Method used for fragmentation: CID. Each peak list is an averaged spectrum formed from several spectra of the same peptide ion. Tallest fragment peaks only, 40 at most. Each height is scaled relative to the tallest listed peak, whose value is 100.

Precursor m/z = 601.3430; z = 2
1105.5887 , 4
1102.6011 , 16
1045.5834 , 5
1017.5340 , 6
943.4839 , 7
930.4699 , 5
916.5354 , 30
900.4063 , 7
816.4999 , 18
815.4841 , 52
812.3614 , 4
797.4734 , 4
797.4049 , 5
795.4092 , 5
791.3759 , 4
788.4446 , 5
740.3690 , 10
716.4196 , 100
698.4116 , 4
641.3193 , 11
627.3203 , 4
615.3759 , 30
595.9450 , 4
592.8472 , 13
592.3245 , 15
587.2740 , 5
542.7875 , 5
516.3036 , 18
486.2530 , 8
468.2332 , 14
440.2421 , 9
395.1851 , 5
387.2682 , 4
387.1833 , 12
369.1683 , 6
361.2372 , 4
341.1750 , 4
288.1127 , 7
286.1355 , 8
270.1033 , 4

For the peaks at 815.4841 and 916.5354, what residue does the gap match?
A gap of 101.0513 fits threonine (T), residue mass 101.0477.

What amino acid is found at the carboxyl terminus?
Arginine (R)

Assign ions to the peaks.
y6+: 716.4196
y7+: 815.4841
y5+: 615.3759
y8+: 916.5354
y4+: 516.3036
y7+ M+1: 816.4999
y10+: 1102.6011
precursor-H2O++: 592.3245
b5-H2O+: 468.2332
b4+: 387.1833
b5+: 486.2530
b3+: 286.1355
internal GET: 288.1127
b4-H2O+: 369.1683
y10-H2O++: 542.7875
y9+: 1045.5834
b8-H2O+: 797.4049
y6-H2O+: 698.4116
y3+: 387.2682
y7-H2O+: 797.4734
internal GET-H2O: 270.1033

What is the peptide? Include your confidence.
VGETVTVEVLR
Match probability: 99%
Other contenders: none found

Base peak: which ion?
That's y6+ at m/z 716.4196, in other words the last 6 residues (TVEVLR), charge 1+.

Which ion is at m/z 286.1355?
The ion b3+ gives the peak at m/z 286.1355; it corresponds to the first 3 residues (VGE), charge 1+.

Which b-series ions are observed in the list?
b3, b4 and b5.

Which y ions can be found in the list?
y3, y4, y5, y6, y7, y8, y9 and y10.